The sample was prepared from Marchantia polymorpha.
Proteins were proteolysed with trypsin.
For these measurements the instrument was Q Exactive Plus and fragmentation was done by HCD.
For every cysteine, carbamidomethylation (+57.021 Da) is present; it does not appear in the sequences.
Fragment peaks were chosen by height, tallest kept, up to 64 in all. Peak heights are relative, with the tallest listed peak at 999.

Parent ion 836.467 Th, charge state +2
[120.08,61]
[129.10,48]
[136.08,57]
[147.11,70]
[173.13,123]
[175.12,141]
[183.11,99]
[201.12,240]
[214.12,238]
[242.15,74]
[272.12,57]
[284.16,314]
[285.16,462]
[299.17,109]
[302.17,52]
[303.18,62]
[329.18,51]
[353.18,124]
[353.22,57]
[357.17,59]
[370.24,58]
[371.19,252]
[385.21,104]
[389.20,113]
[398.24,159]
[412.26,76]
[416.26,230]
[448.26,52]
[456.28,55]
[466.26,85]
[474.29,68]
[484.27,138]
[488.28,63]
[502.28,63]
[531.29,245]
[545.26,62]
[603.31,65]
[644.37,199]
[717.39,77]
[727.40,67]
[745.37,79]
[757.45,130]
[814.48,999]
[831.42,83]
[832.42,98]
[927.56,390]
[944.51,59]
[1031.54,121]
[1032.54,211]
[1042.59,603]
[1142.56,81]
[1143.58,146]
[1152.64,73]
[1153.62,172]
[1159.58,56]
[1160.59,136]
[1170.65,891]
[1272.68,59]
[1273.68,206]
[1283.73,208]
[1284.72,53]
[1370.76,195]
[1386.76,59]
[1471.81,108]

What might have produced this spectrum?
VTTSIQDIGLLDLQR
Probability correct: 0.99

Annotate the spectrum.
173.13: a(2), 175.12: y(1), 183.11: b(2)-H2O, 201.12: b(2), 242.15: int IQ, 284.16: b(3)-H2O, 302.17: b(3), 303.18: y(2), 329.18: int SIQ, 357.17: int IQD, 371.19: b(4)-H2O, 389.20: b(4), 416.26: y(3), 474.29: a(5), 484.27: b(5)-H2O, 502.28: b(5), 531.29: y(4), 644.37: y(5), 727.40: y(13)-H2O(2+), 745.37: b(7), 757.45: y(6), 814.48: y(7), 927.56: y(8), 1042.59: y(9), 1152.64: y(10)-H2O, 1153.62: y(10)-NH3, 1170.65: y(10), 1283.73: y(11), 1370.76: y(12), 1471.81: y(13)

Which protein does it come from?
AMP-dependent synthetase/ligase domain-containing protein (AXG93_333s1060, A0A176VUG2), residues 5 to 19.

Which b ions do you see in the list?
b2, b3, b4, b5 and b7.

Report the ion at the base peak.
The peak at m/z 814.48 is assigned to y(7), which represents the last 7 residues (GLLDLQR), charge 1+.